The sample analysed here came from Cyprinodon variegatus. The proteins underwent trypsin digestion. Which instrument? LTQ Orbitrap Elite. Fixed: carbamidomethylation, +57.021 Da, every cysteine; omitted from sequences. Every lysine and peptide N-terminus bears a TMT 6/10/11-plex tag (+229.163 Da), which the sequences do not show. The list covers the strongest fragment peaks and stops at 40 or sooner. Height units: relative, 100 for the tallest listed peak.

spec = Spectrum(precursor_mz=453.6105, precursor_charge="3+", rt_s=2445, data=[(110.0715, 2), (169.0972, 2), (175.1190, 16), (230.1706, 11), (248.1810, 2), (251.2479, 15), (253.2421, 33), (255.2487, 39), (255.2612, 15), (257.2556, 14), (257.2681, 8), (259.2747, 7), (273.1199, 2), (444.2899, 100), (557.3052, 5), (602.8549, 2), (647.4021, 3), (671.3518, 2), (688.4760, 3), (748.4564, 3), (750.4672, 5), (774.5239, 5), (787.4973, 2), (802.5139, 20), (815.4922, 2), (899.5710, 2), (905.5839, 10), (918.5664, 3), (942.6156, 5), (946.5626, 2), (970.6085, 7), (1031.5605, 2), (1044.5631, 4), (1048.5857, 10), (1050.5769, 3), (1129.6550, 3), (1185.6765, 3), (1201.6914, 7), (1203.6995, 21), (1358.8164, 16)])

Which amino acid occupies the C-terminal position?
Arginine, i.e. R.

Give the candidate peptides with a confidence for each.
TKNPAVDR, confident

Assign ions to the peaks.
175.1190: y1, 230.1706: cleaved tag, 273.1199: y2-17, 557.3052: y5, 671.3518: y6, 688.4760: b2, 774.5239: a3, 802.5139: b3, 899.5710: b4, 942.6156: a5, 970.6085: b5, 1358.8164: precursor

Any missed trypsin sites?
The chain stayed uncut after K2, which makes 1.

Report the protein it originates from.
Cystathionine beta-synthase (A0A3Q2D3F5), residues 58 to 65.

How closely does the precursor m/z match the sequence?
Calculation gives m/z 453.6101, hence an error of +1.0 ppm.

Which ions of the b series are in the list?
b2, b3, b4 and b5.